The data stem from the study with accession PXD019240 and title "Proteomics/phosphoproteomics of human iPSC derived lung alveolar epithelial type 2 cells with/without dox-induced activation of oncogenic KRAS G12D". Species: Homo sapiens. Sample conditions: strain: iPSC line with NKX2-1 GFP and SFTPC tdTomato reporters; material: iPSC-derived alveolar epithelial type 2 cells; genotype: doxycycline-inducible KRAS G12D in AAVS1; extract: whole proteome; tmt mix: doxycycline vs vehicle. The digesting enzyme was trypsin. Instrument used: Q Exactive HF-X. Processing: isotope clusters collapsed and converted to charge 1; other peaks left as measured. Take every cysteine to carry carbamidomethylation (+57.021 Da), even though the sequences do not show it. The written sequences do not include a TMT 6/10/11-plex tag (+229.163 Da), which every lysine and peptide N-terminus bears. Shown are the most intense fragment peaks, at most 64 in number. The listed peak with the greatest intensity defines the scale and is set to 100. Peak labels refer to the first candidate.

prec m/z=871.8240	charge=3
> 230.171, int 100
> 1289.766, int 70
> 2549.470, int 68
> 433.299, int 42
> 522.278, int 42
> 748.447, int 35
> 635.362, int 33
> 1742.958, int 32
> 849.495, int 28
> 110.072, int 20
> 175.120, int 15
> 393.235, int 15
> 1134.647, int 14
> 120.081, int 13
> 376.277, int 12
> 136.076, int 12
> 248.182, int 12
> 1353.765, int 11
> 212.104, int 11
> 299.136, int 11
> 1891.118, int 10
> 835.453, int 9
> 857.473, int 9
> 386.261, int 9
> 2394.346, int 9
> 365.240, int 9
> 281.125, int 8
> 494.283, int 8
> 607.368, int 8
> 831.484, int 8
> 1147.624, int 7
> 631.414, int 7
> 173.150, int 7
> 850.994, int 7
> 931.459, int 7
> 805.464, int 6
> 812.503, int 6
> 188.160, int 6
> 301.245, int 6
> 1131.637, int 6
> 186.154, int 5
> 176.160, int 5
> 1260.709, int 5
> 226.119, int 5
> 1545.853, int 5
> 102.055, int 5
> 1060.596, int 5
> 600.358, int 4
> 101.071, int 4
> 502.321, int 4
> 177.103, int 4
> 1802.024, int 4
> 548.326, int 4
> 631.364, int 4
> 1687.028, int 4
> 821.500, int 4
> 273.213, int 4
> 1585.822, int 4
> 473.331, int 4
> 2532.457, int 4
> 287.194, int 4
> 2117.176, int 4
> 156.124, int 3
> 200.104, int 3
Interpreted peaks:
- y1 +K, 376.277
- y2 +G, 433.299
- y3 +D, 548.326
- y8, 1353.765
- b1 +Y, 393.235
- b2 +E, 522.278
- b3 +I, 635.362
- b4 +L, 748.447
- b5 +T, 849.495
- b7 +PN, 1060.596
- b8 +S, 1147.624
- b9 +I, 1260.709
- y4-CH4SO, 631.364
- y6-CH4SO, 835.453
- y8-CH4SO, 1289.766
- y13-CH4SO, 1802.024
- b5-H2O, 831.484
- b15-CH4SO, 2117.176
- a1, 365.240
- a2, 494.283
- a3, 607.368
- a5, 821.500
- PNS-H2O internal, 281.125
- PNS internal, 299.136
- imm(E), 102.055
- imm(F), 120.081
- imm(Y), 136.076
- tag ion, 230.171
Matches:
1) YEILTPNSIPKGFM(ox)DGK - almost certain
Calculated monoisotopic mass: 2612.4492 Da | Bond coverage: 11 of 16 | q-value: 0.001 | Protein match: Myosin-9 (MYH9, P35579) | Residues: 721-737 | Neutral mass: 2612.450 Da